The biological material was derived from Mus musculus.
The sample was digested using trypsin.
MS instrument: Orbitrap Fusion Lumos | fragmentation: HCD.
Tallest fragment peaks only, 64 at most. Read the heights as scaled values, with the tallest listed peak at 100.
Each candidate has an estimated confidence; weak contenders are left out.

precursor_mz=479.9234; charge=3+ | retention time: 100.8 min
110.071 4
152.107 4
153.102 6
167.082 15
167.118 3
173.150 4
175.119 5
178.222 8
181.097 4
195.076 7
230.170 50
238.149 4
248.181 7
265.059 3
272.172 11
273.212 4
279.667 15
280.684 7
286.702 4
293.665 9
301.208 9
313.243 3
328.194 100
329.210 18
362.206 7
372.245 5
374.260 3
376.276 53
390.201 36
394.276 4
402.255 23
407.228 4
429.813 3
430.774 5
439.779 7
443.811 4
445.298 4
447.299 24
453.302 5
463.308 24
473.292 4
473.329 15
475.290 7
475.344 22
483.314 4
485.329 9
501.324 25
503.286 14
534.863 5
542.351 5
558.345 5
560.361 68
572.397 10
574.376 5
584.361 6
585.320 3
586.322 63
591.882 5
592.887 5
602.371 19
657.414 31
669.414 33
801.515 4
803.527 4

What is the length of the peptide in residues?
Peptide length = 8 residues.

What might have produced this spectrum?
[TMT6plex]-C[Carbamidomethyl]LT[Phospho]PPPSK[TMT6plex]
Confidence: 99%

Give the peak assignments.
ion	m/z
y1	376.276
y2	463.308
y3	560.361
y3 2+	280.684
y4	657.414
y4 2+	329.210
b1	390.201
b2	503.286
y2-H2O	445.298
y3-H2O	542.351
y3-NH3 2+	272.172
b3-H3PO4	586.322
a1	362.206
a2	475.290
tag ion	230.170

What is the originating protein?
Protein CIP2A (Cip2a, Q8BWY9), residues 584 to 591.